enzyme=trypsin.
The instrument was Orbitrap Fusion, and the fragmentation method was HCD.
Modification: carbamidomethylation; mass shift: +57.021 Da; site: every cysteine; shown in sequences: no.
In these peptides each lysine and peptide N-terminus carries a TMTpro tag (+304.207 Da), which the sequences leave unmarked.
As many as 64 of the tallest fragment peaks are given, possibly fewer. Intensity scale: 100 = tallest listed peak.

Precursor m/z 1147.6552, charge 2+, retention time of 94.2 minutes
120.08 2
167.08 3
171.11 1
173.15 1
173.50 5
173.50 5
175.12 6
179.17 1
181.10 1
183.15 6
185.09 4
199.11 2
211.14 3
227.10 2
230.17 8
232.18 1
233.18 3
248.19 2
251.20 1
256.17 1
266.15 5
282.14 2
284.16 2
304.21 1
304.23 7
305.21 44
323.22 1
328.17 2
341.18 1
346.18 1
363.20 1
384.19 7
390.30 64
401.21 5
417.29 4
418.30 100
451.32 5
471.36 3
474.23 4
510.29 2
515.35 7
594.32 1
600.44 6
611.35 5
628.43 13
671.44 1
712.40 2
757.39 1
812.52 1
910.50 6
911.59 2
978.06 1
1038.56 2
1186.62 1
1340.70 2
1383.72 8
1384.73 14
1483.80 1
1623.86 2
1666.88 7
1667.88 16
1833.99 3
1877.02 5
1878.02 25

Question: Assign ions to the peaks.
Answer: 120.08 is F immonium, 167.08 is internal PS-H2O, 171.11 is internal PT-CO, 175.12 is y1, 181.10 is internal PT-H2O, 183.15 is internal PI-CO, 185.09 is internal PS, 199.11 is internal PT, 211.14 is internal PI, 227.10 is internal PE, 266.15 is internal PSV-H2O, 284.16 is internal PSV, 305.21 is whole tag, 328.17 is internal PTF-H2O, 346.18 is internal PTF, 384.19 is y3-NH3, 390.30 is a1, 401.21 is y3, 418.30 is b1, 474.23 is internal PTFQ, 510.29 is internal PTTPI, 515.35 is b2, 594.32 is y5-NH3, 600.44 is a3, 611.35 is y5, 628.43 is b3, 712.40 is y6, 812.52 is b5, 910.50 is y8, 911.59 is b6, 1038.56 is y9, 1383.72 is y12, 1384.73 is y12 isotope, 1666.88 is y15, 1877.02 is y17

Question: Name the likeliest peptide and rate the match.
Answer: IPIPSVPTFQPTTPIPER
How sure: 99%

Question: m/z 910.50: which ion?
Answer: m/z 910.50 represents y8, namely the last 8 residues (PTTPIPER), charge 1+.

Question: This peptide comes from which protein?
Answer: Similar to RIKEN cDNA G630009D10 gene (Predicted) (Vash1, A6JE62), residues 119 to 136.

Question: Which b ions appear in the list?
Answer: b1, b2, b3, b5 and b6.